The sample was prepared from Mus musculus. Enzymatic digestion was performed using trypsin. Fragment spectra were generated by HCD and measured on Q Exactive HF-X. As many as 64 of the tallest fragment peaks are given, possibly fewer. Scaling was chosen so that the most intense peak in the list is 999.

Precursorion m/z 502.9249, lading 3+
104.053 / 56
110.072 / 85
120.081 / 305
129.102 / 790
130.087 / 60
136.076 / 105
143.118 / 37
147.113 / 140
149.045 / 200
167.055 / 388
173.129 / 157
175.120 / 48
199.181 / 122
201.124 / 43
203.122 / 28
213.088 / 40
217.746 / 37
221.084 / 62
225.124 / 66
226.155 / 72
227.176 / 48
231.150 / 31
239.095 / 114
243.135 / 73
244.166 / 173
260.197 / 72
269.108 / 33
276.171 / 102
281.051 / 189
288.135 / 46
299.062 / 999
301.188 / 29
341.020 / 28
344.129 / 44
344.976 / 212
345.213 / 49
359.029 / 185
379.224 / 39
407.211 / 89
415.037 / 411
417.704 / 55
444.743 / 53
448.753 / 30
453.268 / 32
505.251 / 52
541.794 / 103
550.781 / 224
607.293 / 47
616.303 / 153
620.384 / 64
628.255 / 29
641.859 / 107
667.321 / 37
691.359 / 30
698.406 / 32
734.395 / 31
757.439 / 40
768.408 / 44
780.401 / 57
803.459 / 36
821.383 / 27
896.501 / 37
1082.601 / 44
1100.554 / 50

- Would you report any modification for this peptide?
  No modifications to list.

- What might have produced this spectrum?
  FKMPDMHFKTPK, probability 99%

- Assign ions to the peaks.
  147.113 -> y1, 244.166 -> y2, 345.213 -> y3, 757.439 -> y6, 379.224 -> y6++, 444.743 -> y7++, 1100.554 -> y9, 550.781 -> y9++, 616.303 -> y10++, 276.171 -> b2, 407.211 -> b3, 129.102 -> y1-H2O, 130.087 -> y1-NH3, 226.155 -> y2-H2O, 607.293 -> y10-H2O++, 344.129 -> internal-MPD, 628.255 -> internal-PDMHF, 104.053 -> imm. M, 110.072 -> imm. H, 120.081 -> imm. F

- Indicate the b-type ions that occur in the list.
  b2 and b3.